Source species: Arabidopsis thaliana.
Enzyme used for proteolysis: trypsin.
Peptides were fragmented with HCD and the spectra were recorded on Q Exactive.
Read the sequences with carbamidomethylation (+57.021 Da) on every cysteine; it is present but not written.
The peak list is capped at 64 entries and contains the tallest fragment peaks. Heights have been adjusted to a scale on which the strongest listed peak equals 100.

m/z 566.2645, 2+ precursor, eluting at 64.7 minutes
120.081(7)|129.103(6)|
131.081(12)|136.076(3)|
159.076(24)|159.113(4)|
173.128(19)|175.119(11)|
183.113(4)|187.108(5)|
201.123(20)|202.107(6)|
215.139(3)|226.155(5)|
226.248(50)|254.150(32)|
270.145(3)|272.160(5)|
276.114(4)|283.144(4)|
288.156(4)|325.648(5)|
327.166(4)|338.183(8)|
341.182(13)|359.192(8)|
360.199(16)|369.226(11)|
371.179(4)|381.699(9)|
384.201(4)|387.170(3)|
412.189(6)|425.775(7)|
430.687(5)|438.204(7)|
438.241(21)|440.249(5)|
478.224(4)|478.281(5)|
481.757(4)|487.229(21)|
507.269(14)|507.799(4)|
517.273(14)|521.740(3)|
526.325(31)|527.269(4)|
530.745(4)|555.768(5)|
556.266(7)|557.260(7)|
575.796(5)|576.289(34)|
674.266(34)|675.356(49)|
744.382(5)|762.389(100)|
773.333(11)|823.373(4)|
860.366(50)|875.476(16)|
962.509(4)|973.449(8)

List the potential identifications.
1. ASLSVS(ph)FGQR	0.99

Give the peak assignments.
120.08 is imm. F, 131.08 is a2, 159.08 is b2, 159.11 is internal SV-CO, 173.13 is internal SL-CO, 175.12 is y1, 183.11 is internal SL-H2O, 187.11 is internal SV, 201.12 is internal SL, 254.15 is b3-H2O, 270.15 is internal SLS-H2O, 272.16 is b3, 288.16 is internal SLS, 338.18 is y6-H3PO4++, 341.18 is b4-H2O, 359.19 is b4, 360.20 is y3, 381.70 is y7-H3PO4++, 387.17 is y6++, 430.69 is y7++, 438.24 is y8-H3PO4++, 440.25 is b5-H2O, 478.22 is y8-H2O++, 481.76 is y9-H3PO4++, 487.23 is y8++, 507.27 is y4, 517.27 is p-H3PO4++, 521.74 is y9-H2O++, 530.75 is y9++, 557.26 is p-H2O++, 576.29 is y5-H3PO4, 674.27 is y5, 675.36 is y6-H3PO4, 762.39 is y7-H3PO4, 773.33 is y6, 860.37 is y7, 875.48 is y8-H3PO4, 962.51 is y9-H3PO4, 973.45 is y8

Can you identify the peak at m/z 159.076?
mz=159.076; ion=b2; description=the first 2 residues (AS), charge 1+

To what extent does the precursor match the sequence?
The calculated value is m/z 566.2633, and the resulting error is +2.0 ppm.

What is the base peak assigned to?
The peak at m/z 762.389 is assigned to y7-H3PO4, which represents the last 7 residues (SVSFGQR), charge 1+ after loss of phosphoric acid.

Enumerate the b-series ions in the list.
b2, b3 and b4.